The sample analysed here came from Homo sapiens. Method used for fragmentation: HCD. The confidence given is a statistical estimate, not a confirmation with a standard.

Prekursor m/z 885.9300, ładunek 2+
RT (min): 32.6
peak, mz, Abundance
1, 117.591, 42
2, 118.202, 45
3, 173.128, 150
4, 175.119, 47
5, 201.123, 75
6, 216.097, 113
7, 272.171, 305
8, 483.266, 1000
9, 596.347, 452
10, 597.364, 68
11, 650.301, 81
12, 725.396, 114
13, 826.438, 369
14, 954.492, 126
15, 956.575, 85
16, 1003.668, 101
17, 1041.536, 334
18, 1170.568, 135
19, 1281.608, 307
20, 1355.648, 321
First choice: SLSQGQESQTELPNPR
Conf.: 0.90
Calculated monoisotopic mass: 1769.8544 Da; Share of listed intensity explained: 90%; Bond coverage: 11 of 15; Protein: Lithostathine-1-beta (REG1B, P48304); Position in protein: 18-33
Peak annotations: {"173.128": "a(2)", "175.119": "y(1)", "201.123": "b(2)", "216.097": "internal-SQ", "272.171": "y(2)", "483.266": "y(4)", "596.347": "y(5)", "725.396": "y(6)", "826.438": "y(7)", "954.492": "y(8)", "1041.536": "y(9)", "1170.568": "y(10)", "1281.608": "y(11)-17", "1355.648": "y(12)"}